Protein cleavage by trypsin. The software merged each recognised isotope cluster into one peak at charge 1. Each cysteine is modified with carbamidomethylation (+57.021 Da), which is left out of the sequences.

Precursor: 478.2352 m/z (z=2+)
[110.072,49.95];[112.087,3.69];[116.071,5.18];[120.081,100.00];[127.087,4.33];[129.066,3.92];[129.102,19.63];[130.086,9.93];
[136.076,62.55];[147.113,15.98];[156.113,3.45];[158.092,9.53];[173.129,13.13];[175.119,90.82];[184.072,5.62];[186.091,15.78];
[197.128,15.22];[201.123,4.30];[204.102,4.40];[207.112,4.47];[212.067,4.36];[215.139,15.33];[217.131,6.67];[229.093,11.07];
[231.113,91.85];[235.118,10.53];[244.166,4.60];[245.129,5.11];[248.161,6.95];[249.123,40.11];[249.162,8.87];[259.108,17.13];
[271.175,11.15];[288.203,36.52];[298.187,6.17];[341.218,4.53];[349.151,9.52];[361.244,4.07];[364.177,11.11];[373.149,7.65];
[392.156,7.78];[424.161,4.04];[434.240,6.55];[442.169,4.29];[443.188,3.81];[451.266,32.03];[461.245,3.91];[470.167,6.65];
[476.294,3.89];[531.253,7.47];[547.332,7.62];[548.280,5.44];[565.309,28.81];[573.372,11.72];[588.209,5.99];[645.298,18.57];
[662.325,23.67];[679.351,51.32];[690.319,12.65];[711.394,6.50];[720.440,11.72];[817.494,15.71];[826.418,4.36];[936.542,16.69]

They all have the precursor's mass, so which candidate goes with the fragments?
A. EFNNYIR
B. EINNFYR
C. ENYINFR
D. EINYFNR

Option: A; peptide: EFNNYIR. Matched b and y fragment ions: 6 for A, 2 for B, 2 for C and 2 for D.

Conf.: near certain, 99%
Peaks accounted for:
120.081  imm F
175.119  y1
136.076  imm Y
679.351  y5
249.123  a2
288.203  y2
451.266  y3
565.309  y4
662.325  y5-17
259.108  b2-18
271.175  y2-17
229.093  NN internal
158.092  y1-17
392.156  NNY internal
373.149  b3-18
434.240  y3-17
548.280  y4-17
826.418  y6
112.087  imm R-17